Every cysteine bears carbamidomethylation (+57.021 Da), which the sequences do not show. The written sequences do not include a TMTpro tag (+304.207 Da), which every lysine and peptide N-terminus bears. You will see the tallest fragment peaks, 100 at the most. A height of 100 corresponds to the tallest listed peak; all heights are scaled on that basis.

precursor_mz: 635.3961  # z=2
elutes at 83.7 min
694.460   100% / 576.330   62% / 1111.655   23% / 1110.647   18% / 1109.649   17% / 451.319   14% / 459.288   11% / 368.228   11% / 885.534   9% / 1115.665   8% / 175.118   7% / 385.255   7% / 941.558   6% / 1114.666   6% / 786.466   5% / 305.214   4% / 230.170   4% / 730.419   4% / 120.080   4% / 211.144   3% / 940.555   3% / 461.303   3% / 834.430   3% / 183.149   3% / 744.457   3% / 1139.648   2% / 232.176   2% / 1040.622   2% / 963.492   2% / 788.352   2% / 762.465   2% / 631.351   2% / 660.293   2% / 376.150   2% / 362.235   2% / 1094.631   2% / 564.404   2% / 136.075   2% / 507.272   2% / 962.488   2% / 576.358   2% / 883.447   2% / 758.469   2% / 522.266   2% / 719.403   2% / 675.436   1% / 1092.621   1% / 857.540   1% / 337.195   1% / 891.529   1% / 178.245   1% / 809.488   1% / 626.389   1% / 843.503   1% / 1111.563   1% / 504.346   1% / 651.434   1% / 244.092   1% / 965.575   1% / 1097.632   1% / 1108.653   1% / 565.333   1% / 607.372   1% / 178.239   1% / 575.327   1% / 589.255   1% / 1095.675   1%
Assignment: GVDPLVPLR
How sure: 0.99
PTMs: only the fixed ones; Chemical formula: C52[13C]7H101N13[15N]2O15; Calculated mass: 1268.7777 Da; Precursor error: -0.1 ppm; Explained intensity: 56%; Taxon: Homo sapiens; Precursor neutral mass: 1268.778 Da; Termini: one end was not made by the enzyme; Order taken from the database: P4-L5, P7-L8
Annotation:
y_6+ 694.460
b_3+ 576.330
y_3-NH3+ 368.228
b_6+ 885.534
y_1+ 175.118
y_3+ 385.255
b_5+ 786.466
intact tag 305.214
internal PL 211.144
b_2+ 461.303
internal PL-CO 183.149
b_1+ 362.235
a_5+ 758.469
a_6+ 857.540
y_8-NH3+ 891.529
y_7+ 809.488
parent-H2O++ 626.389
b_8+ 1095.675

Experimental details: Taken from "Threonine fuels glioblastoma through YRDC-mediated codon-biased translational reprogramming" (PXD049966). The analysed material came from Homo sapiens. Sample conditions: strain: GSC456; material: glioblastoma stem cells; health: glioblastoma; fraction: 04. The peptides result from digestion with trypsin. Fragmentation: HCD; instrument: Orbitrap Fusion Lumos.